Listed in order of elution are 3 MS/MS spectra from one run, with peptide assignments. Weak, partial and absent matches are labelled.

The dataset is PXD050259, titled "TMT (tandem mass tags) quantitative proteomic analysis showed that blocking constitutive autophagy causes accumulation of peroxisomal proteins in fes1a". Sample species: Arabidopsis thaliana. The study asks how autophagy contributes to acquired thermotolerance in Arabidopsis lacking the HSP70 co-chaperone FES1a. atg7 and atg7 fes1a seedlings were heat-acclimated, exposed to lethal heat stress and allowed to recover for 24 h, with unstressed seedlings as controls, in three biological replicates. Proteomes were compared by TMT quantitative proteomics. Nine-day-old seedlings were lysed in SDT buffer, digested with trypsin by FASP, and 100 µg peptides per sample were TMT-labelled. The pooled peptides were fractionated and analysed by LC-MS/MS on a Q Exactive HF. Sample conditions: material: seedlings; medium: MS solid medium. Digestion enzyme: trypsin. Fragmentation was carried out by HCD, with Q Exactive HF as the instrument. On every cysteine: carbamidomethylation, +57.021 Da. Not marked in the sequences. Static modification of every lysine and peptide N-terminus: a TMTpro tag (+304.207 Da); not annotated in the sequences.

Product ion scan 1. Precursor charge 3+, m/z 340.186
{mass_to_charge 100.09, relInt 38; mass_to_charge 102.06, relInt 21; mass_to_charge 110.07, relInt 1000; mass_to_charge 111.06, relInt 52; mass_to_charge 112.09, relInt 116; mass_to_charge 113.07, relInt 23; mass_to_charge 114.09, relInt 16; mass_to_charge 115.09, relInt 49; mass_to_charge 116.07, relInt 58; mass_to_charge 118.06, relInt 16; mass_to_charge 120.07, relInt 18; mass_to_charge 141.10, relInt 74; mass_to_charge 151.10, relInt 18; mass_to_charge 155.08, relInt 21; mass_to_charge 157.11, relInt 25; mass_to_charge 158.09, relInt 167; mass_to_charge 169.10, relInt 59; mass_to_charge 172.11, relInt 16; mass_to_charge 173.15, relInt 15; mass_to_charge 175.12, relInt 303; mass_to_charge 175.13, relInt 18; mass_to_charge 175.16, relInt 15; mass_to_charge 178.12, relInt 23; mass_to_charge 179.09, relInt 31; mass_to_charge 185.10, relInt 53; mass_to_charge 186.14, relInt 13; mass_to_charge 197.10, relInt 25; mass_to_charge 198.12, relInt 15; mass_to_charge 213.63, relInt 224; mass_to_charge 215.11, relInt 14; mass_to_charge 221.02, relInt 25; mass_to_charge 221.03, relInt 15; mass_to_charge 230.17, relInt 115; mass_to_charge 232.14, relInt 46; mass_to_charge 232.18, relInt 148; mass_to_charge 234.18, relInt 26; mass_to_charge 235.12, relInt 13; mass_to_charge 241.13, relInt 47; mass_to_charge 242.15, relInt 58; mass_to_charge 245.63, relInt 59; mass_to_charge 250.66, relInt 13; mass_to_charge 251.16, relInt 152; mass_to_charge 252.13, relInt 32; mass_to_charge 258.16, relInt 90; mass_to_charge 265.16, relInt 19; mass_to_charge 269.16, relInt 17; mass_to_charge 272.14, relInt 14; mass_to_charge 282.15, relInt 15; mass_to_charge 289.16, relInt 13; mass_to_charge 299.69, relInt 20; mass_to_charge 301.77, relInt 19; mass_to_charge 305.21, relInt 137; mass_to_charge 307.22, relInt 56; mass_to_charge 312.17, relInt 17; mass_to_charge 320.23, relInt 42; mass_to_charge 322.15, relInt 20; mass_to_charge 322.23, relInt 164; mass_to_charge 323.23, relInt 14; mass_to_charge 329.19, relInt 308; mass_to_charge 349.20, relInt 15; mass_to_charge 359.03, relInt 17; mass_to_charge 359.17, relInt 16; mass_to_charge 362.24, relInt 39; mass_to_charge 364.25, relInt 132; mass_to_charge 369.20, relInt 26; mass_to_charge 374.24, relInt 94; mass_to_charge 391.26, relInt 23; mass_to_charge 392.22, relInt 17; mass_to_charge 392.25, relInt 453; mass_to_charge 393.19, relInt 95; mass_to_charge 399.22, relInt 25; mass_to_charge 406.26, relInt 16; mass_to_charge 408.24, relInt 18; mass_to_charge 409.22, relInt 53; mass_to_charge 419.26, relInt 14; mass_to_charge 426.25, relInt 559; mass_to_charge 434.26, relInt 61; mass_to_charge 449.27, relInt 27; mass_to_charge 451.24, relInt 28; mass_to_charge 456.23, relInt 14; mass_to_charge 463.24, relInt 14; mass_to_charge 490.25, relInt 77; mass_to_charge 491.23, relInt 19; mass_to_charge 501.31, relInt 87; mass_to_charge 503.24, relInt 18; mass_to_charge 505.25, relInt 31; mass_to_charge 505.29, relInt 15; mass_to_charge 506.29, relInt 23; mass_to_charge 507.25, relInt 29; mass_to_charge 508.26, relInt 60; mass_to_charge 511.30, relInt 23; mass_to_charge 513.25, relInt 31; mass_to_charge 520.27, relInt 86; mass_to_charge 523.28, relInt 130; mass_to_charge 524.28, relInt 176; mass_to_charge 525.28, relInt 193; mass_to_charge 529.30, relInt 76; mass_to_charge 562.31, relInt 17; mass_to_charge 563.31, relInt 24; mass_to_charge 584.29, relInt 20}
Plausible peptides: {"EAGSHGR picked at isotope +1": "medium, 75%", "other": "very low, 25%"}
What each peak is:
110.07	immonium H
175.12	y1
158.09	y1-NH3
305.21	cleaved tag
112.09	immonium R-NH3
434.26	b1
185.10	y3++
232.14	y2
513.25	y5
369.20	y3
157.11	y1-H2O
102.06	immonium E
584.29	y6
562.31	b3
406.26	a1
505.29	b2
456.23	y4
215.11	y2-NH3

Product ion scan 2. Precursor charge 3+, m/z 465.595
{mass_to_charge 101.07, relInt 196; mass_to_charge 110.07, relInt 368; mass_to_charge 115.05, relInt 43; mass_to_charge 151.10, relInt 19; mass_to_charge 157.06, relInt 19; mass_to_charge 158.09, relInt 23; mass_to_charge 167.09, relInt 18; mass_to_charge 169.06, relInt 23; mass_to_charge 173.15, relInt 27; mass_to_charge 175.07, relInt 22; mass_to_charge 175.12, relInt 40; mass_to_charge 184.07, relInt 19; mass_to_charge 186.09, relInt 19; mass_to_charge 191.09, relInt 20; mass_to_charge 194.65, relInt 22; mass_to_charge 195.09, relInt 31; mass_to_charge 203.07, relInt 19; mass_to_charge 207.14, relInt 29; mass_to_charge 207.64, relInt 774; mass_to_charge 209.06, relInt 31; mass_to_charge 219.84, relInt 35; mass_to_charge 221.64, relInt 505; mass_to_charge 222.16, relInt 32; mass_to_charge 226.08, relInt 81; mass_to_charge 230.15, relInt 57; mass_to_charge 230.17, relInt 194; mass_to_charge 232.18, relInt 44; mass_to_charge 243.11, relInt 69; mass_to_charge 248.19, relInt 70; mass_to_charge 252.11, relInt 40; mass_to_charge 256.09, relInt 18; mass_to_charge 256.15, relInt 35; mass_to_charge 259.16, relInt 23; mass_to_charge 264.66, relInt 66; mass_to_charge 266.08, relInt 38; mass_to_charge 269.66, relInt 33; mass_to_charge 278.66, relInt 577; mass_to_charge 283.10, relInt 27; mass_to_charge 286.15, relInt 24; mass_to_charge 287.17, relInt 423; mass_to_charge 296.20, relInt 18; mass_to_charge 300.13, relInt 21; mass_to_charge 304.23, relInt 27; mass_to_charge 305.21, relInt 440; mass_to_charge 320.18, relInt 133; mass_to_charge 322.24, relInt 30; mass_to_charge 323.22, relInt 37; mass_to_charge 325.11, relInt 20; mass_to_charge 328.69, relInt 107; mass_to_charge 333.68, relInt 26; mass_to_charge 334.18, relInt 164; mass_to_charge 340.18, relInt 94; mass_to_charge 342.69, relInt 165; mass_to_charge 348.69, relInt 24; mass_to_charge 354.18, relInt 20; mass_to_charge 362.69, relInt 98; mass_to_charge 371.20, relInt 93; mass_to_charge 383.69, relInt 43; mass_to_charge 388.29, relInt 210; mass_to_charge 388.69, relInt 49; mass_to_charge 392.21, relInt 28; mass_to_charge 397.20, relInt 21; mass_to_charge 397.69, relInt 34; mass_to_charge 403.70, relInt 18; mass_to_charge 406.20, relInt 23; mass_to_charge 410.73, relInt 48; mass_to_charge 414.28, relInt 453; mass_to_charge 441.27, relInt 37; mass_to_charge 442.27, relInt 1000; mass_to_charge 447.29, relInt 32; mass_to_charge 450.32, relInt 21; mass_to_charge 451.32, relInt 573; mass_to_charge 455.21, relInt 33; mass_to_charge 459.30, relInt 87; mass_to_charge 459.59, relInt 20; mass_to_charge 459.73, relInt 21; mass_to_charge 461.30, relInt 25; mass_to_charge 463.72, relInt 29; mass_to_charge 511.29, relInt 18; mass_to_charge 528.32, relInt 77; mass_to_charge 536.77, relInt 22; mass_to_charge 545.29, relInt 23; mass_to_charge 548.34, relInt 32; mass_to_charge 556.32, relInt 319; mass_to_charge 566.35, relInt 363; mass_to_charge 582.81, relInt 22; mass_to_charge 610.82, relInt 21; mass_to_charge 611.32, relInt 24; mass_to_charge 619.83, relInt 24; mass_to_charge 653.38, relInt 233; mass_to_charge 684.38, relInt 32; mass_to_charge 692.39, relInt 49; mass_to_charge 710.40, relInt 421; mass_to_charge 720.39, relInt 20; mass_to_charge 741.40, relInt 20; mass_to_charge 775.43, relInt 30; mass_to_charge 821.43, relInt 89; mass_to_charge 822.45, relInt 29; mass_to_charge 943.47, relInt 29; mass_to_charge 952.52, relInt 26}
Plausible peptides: {"HNQGSDK picked at isotope +1": "medium, 75%", "other": "very low, 25%"}
What each peak is:
442.27	b1
278.66	b2++
451.32	y1
221.64	b1++
414.28	a1
305.21	cleaved tag
710.40	y4
110.07	immonium H
566.35	y2
556.32	b2
653.38	y3
101.07	immonium Q
342.69	b3++
334.18	b3-NH3++
362.69	b4-NH3++
371.20	b4++
821.43	y5-NH3
528.32	a2
243.11	NQ internal
692.39	y4-H2O
410.73	y5-H2O++
269.66	b2-H2O++
684.38	b3
548.34	y2-H2O
463.72	b6-NH3++
333.68	b3-H2O++
158.09	QG-CO internal
175.07	SD-CO internal
300.13	NQG internal
741.40	b4
459.59	prec-NH3+++
186.09	QG internal
203.07	SD internal

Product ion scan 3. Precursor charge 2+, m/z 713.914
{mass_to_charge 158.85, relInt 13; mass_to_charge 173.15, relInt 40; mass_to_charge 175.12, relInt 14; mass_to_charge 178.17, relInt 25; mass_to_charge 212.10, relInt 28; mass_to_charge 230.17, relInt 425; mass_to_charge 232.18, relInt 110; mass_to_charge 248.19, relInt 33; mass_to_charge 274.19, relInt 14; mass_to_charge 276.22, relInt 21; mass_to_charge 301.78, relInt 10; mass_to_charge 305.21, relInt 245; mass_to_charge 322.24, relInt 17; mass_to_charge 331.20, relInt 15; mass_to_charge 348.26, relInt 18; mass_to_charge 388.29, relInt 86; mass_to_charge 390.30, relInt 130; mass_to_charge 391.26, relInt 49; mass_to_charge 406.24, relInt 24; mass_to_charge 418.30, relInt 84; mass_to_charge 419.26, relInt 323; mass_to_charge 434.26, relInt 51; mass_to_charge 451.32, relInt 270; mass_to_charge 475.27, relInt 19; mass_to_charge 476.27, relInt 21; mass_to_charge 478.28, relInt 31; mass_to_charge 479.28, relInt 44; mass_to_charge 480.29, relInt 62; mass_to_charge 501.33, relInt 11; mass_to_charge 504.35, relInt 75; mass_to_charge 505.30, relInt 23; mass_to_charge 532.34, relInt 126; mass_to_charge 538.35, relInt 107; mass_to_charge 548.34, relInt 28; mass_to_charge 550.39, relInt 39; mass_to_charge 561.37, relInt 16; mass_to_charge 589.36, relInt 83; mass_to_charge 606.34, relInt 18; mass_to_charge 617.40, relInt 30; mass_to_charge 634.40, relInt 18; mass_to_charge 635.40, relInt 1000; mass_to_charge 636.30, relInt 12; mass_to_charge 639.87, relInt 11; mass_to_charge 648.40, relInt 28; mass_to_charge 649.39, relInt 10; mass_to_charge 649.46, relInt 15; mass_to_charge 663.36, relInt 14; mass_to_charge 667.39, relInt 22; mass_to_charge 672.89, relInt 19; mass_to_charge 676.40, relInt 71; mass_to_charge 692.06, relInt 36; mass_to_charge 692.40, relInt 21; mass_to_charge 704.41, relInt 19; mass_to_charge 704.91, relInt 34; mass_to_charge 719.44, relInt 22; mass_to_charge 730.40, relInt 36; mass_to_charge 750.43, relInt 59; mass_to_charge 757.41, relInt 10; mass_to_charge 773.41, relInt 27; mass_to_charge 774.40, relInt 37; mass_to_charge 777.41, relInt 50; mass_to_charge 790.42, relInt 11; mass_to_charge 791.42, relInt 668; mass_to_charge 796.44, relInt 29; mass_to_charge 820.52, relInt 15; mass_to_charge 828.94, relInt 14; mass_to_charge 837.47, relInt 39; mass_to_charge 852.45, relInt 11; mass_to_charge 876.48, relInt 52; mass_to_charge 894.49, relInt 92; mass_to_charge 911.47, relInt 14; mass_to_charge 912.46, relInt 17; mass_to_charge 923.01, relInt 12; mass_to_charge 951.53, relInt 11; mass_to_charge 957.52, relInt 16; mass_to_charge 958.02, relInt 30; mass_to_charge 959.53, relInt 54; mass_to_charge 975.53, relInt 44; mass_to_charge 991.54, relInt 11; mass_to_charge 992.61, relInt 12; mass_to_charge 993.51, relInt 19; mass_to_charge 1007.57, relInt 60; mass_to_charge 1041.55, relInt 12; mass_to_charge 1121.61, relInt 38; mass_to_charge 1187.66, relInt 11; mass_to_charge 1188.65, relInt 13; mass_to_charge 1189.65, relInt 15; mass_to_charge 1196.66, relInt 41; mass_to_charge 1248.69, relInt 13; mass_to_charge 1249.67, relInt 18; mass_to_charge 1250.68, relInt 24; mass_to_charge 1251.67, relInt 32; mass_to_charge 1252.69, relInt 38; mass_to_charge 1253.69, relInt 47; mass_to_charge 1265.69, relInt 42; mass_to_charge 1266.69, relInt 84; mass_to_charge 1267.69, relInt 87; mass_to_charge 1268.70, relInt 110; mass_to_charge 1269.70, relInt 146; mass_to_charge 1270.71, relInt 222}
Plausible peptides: {"NLGSDPSK picked at isotope +1": "high, 99%"}
Molecular formula: C49[13C]14H106N12[15N]4O20
Order taken from the database: none
What each peak is:
635.40	y3
791.42	b5
419.26	b1
451.32	y1
305.21	cleaved tag
532.34	b2
538.35	y2
894.49	y6
589.36	b3
504.35	a2
676.40	b4
1007.57	y7
750.43	y4
876.48	y6-H2O
391.26	a1
837.47	y5
774.40	b5-NH3
704.91	prec-H2O++ M+1
617.40	y3-H2O
648.40	a4
773.41	b5-H2O
704.41	prec-H2O++
561.37	a3